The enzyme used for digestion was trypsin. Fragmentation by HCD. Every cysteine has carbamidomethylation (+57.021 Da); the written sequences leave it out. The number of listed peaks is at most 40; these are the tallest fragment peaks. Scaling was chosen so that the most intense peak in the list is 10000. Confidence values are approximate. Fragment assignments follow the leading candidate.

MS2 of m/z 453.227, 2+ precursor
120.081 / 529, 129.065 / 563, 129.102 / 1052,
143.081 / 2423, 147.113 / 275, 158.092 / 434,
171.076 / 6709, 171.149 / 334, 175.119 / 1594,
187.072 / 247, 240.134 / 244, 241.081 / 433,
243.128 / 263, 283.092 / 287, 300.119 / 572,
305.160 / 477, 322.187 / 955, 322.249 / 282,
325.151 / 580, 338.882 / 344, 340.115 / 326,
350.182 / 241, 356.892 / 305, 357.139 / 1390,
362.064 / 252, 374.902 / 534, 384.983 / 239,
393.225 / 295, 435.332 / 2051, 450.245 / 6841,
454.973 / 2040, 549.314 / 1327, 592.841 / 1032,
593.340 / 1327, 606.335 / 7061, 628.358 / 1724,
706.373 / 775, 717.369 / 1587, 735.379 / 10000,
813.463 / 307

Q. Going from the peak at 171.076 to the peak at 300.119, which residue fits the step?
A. It works out to 129.043, which fits glutamate (E) (residue mass 129.043).

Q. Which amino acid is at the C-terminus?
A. R (arginine).

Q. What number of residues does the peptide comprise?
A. Length: 8 residues.

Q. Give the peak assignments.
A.
y(1) 175.12
y(2) 322.19
y(3) 393.23
y(4) 450.25
y(5) 549.31
y(6) 606.34
y(7) 735.38
b(1) 171.08
b(2) 300.12
b(3) 357.14
y(1)-NH3 158.09
y(2)-NH3 305.16
y(7)-H2O 717.37
b(2)-NH3 283.09
b(3)-NH3 340.12
a(1) 143.08
int. GA 129.07
int. EG 187.07
F immonium 120.08

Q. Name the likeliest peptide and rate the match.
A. (ac)-QEGVGAFR, 99%